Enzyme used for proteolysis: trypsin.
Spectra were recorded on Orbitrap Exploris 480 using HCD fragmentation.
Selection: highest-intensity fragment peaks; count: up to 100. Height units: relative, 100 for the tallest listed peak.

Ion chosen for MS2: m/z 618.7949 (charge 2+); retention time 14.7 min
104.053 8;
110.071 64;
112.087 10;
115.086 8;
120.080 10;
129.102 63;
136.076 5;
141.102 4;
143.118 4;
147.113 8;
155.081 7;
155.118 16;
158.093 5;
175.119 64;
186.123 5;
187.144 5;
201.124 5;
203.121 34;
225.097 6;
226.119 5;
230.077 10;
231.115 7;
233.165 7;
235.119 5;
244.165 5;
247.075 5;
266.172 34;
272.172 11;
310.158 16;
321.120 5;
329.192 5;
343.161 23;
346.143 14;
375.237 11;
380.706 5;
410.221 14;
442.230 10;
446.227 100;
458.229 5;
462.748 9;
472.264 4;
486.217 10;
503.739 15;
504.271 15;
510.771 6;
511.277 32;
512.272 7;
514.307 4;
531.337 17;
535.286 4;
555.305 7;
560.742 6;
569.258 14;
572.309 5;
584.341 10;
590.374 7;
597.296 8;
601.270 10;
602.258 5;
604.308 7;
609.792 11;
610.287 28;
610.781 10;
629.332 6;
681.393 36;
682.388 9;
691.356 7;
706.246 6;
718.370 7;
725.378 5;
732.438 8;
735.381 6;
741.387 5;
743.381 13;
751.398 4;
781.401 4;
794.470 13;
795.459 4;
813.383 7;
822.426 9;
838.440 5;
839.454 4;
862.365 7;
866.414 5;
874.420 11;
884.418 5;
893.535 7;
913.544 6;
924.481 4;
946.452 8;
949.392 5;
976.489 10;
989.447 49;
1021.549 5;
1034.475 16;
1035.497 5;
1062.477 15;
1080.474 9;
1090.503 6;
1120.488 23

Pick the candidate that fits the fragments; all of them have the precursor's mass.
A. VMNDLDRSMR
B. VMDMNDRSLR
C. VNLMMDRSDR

Answer: B

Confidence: 99%
Peak assignments: 104.05: M immonium, 112.09: R-NH3 immonium, 158.09: y1-NH3, 175.12: y1, 203.12: a2, 231.12: b2, 346.14: b3, 375.24: y3, 380.71: y6^2+, 446.23: y7^2+, 503.74: y8^2+, 514.31: y4-NH3, 531.34: y4, 560.74: y9-NH3^2+, 569.26: y9^2+, 609.79: p-H2O^2+, 610.29: p-NH3^2+, 629.33: y5-NH3, 706.25: b6, 743.38: y6-NH3, 862.37: b7, 874.42: y7-NH3, 949.39: b8, 989.45: y8-NH3, 1034.48: a9, 1062.48: b9, 1120.49: y9-NH3